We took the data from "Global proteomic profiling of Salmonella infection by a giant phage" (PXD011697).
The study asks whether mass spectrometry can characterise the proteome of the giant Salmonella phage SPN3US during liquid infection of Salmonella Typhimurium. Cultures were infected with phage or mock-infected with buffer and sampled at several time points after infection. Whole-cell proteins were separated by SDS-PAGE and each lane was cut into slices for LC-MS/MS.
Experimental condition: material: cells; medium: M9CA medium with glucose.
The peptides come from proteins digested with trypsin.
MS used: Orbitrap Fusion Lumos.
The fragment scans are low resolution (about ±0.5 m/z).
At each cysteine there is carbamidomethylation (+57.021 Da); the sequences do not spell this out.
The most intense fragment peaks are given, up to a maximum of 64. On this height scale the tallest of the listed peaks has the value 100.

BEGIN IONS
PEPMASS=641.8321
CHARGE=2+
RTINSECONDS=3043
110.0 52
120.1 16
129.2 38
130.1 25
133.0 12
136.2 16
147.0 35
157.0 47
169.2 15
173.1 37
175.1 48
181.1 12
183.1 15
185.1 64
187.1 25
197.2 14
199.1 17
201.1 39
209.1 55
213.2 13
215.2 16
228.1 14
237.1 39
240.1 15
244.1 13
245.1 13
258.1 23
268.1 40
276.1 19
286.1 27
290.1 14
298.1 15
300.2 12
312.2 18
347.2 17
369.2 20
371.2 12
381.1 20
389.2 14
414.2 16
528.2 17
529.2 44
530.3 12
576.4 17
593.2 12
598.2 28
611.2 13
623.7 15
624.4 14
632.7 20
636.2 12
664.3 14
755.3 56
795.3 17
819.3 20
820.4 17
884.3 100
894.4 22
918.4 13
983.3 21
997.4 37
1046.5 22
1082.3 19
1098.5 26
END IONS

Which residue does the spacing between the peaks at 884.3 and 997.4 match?
The two peaks differ by 113.1; this matches leucine or isoleucine (L/I), residue mass 113.1.

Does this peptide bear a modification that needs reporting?
No, none to report.

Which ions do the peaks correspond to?
884.3 y7, 185.1 b2, 755.3 y6, 110.0 immonium H, 175.1 y1, 157.0 a2, 529.2 y4, 268.1 b3-H2O, 997.4 y8, 598.2 y10++, 286.1 b3, 1098.5 y9, 258.1 a3, 369.2 y3, 381.1 b4-H2O, 632.7 p-H2O++, 312.2 y2, 528.2 b5, 530.3 y4 isotope, 371.2 a4

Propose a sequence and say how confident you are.
  SPTIELLCGHR (confidence 0.99)

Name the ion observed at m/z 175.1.
m/z: 175.1 | Ion: y1 | Description: the last residue (R), charge 1+

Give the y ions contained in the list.
y1, y2, y3, y4, y6, y7, y8, y9 and y10.

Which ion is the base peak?
m/z 884.3 = y7; the last 7 residues (ELLCGHR), charge 1+.